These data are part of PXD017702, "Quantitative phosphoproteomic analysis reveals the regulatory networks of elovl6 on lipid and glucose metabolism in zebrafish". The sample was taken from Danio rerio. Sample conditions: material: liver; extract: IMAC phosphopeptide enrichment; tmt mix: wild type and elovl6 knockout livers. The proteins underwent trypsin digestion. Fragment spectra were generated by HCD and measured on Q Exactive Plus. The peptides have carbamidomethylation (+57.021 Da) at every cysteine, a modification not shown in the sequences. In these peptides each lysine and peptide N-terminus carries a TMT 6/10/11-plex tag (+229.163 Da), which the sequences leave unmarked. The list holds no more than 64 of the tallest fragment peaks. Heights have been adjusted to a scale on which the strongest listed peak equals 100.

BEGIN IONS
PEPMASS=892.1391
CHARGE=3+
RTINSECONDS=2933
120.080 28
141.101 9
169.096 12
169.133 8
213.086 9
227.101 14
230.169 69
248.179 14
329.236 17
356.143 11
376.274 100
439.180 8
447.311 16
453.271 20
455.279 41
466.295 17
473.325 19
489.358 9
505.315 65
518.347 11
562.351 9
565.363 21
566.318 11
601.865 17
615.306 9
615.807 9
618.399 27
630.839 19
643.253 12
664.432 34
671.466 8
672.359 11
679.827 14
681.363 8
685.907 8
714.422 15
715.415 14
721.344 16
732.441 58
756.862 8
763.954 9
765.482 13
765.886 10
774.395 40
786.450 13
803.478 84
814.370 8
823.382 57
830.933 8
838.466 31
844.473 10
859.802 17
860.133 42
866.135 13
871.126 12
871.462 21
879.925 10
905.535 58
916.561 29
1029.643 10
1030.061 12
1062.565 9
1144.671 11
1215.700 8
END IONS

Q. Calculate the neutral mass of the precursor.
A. A neutral mass of 2673.395 Da follows from (m/z − 1.00728) × 3.

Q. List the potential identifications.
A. VHVVTGT(ph)PEETADLLANLEK
Est. probability: 0.98

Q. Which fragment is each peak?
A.
* 227.101 = internal-PE
* 230.169 = tag ion
* 329.236 = b1
* 356.143 = internal-PEE
* 376.274 = y1
* 453.271 = b7-H3PO4++
* 466.295 = b2
* 505.315 = y2
* 565.363 = b3
* 566.318 = b9-H3PO4++
* 615.306 = b9++
* 615.807 = b9++ iso1
* 618.399 = y3
* 630.839 = b10-H3PO4++
* 643.253 = internal-PEETAD
* 664.432 = b4
* 679.827 = b10++
* 681.363 = b11-H3PO4++
* 715.415 = y4-NH3
* 721.344 = b11-H2O++
* 732.441 = y4
* 756.862 = b12-H2O++
* 765.482 = b5
* 774.395 = b13-H3PO4++
* 786.450 = y5-NH3
* 803.478 = y5
* 814.370 = b13-H2O++
* 823.382 = b13++
* 830.933 = b14-H3PO4++
* 879.925 = b14++
* 905.535 = b7-H3PO4
* 916.561 = y6
* 1029.643 = y7
* 1144.671 = y8
* 1215.700 = y9

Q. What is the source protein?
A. phosphoenolpyruvate carboxykinase (GTP) (pck2, Q6P3H6), residues 51 to 70.

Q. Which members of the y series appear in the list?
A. y1, y2, y3, y4, y5, y6, y7, y8 and y9.

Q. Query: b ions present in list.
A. b1, b2, b3, b4, b5, b9, b10, b13 and b14.